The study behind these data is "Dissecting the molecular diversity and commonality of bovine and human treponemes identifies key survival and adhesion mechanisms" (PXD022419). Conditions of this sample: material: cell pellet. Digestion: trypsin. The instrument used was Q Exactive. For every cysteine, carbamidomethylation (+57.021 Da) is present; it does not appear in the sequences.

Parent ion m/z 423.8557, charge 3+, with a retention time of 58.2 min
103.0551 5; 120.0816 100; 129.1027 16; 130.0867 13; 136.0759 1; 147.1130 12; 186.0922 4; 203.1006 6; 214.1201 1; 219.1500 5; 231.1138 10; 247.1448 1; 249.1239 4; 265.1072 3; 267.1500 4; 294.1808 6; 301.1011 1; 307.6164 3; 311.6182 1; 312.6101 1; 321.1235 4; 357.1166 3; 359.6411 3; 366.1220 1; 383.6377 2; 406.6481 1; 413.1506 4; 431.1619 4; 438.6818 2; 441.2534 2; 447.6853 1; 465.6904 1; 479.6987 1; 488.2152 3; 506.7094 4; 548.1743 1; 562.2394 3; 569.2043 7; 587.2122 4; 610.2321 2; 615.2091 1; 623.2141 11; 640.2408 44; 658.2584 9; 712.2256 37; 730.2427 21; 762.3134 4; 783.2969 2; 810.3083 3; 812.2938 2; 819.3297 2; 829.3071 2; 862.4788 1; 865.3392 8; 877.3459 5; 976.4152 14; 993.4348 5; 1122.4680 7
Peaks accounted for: 120.0816 is imm F | 712.2256 is b6-H2O | 730.2427 is b6 | 129.1027 is y1-H2O | 976.4152 is y8-NH3 | 130.0867 is y1-NH3 | 147.1130 is y1 | 294.1808 is y2 | 993.4348 is y8 | 219.1500 is FV-CO internal | 877.3459 is y7-NH3 | 249.1239 is a2 | 762.3134 is y6-H2O | 488.2152 is y8-H2O^2+ | 562.2394 is y9-NH3^2+ | 829.3071 is b7 | 441.2534 is y3 | 438.6818 is y7-H2O^2+ | 247.1448 is FV internal | 447.6853 is y7^2+ | 214.1201 is VN internal
Putative IDs:
- EFVNSDVFFK with a calcium ion in place of two protons (+37.947 Da); the site is not settled (90%)
Protein: Ig-like domain-containing protein (TPHV1_120073, A0A0B7GQT3)